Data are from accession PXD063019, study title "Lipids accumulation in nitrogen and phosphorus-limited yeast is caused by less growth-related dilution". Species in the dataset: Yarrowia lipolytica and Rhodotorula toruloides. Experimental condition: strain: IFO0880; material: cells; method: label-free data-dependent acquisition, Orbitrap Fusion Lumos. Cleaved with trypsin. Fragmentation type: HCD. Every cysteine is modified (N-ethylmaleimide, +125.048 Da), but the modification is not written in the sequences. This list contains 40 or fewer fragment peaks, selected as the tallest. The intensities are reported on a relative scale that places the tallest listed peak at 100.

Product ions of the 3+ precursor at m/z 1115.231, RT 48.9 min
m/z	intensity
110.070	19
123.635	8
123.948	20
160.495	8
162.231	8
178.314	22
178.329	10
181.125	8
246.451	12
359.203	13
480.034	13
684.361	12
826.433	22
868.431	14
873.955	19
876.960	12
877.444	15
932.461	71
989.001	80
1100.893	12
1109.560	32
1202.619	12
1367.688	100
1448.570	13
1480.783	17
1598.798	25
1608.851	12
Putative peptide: APTRPEAVSTASTESLHQLPSGAQTPAAEVPSR
Confidence in the match: tentative
Observed mass: 3342.671 Da
Marked peaks: 110.07 immonium H; 359.20 y3; 826.43 y8; 868.43 b17^2; 932.46 b18^2; 989.00 b19^2; 1109.56 b22^2; 1367.69 y14; 1480.78 y15; 1598.80 b16; 1608.85 y16